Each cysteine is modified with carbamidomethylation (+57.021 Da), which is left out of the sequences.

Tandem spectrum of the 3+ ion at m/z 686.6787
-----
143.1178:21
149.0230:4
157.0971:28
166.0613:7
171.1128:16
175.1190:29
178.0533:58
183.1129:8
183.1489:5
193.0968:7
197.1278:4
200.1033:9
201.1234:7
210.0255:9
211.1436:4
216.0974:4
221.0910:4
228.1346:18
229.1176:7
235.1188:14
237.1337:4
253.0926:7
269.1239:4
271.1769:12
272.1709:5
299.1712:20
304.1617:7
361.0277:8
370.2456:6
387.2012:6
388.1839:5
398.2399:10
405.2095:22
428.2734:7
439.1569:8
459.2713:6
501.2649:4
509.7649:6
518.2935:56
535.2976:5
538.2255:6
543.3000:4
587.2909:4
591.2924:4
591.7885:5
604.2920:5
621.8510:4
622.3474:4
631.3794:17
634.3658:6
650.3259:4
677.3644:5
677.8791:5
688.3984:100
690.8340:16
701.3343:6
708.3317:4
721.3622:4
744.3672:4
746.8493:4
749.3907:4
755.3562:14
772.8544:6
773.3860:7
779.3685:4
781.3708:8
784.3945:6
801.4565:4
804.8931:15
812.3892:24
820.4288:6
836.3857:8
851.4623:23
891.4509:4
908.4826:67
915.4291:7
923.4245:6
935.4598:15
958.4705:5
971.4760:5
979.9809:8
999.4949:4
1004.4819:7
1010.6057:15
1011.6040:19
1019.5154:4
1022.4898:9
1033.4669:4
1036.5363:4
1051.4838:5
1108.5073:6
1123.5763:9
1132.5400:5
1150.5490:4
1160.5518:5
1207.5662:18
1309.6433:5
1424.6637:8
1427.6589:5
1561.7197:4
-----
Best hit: VGAAVVHDADSQGYGILTER
Reliability: 99%
Modified residues: none
Calculated monoisotopic mass: 2057.0178 Da
Explained intensity: 62%
Bonds covered: 19 of 19
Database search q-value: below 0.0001
Species: Frankia alni
Neutral mass: 2057.014 Da
Fragment assignments: 143.1178 is internal AV-CO, 157.0971 is b2, 171.1128 is internal AV, 175.1190 is y1, 193.0968 is internal GY-CO, 200.1033 is internal GAA, 216.0974 is internal SQ, 221.0910 is internal GY, 228.1346 is b3, 237.1337 is internal VH, 253.0926 is internal HD, 271.1769 is a4, 299.1712 is b4, 304.1617 is y2, 370.2456 is a5, 387.2012 is y3-H2O, 388.1839 is y3-NH3, 398.2399 is b5, 405.2095 is y3, 439.1569 is internal HDAD, 501.2649 is y4-NH3, 509.7649 is y9-H2O++, 518.2935 is y4, 604.2920 is b13++, 631.3794 is y5, 634.3658 is b7, 688.3984 is y6, 749.3907 is b8, 772.8544 is y14-NH3++, 781.3708 is y14++, 820.4288 is b9, 851.4623 is y7, 891.4509 is y8-NH3, 908.4826 is y8, 935.4598 is b10, 971.4760 is y19-NH3++, 979.9809 is y19++, 1004.4819 is b11-H2O, 1019.5154 is y9-NH3, 1022.4898 is b11, 1036.5363 is y9, 1123.5763 is y10, 1132.5400 is b12-H2O, 1150.5490 is b12, 1207.5662 is b13, 1309.6433 is y12, 1424.6637 is y13, 1427.6589 is b15, 1561.7197 is y14

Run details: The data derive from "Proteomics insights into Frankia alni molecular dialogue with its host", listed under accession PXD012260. Sample origin: Frankia alni ACN14a. Sample conditions: strain: ACN14a. The protein sample was treated with trypsin for digestion. What were the spectra measured on? Q Exactive.